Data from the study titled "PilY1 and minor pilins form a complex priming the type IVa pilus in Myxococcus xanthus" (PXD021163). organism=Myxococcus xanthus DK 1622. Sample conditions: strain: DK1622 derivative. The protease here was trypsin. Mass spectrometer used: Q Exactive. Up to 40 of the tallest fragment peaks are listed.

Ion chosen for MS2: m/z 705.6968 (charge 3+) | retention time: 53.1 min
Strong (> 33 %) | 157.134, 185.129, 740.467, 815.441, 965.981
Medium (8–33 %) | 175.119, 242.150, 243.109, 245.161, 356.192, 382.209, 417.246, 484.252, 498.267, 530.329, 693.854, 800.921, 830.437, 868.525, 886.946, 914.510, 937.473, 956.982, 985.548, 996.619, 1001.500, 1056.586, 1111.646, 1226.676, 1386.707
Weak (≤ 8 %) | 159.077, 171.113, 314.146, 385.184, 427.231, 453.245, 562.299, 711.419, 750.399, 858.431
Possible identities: {"LAGTGDTLC(cam)DDKQPIILER": 0.99}
PTMs: carbamidomethylation on C9 | Protein: Elongation factor G 2 (fusA2, Q1D777) | Protein's organism: Myxococcus xanthus | Measured neutral mass: 2114.069 Da
Ion assignments:
ion	m/z
a2	157.13
internal-GT	159.08
y1	175.12
b2	185.13
b3	242.15
b5-H2O	382.21
y3	417.25
y4	530.33
y11^2+	693.85
y6	740.47
y12^2+	750.40
y13^2+	800.92
y14^2+	858.43
y7	868.53
y15^2+	886.95
y16^2+	937.47
y17-H2O^2+	956.98
y17^2+	965.98
y8	996.62
y18^2+	1001.50
y9	1111.65
y10	1226.68
y11	1386.71
Looks chimeric with: LGGQAAVPGVAGTWK (2+), giving b2 171.11, b4 356.19, b5 427.23, b6 498.27, y5 562.30, y8 815.44, y9 914.51, y10 985.55, y11 1056.59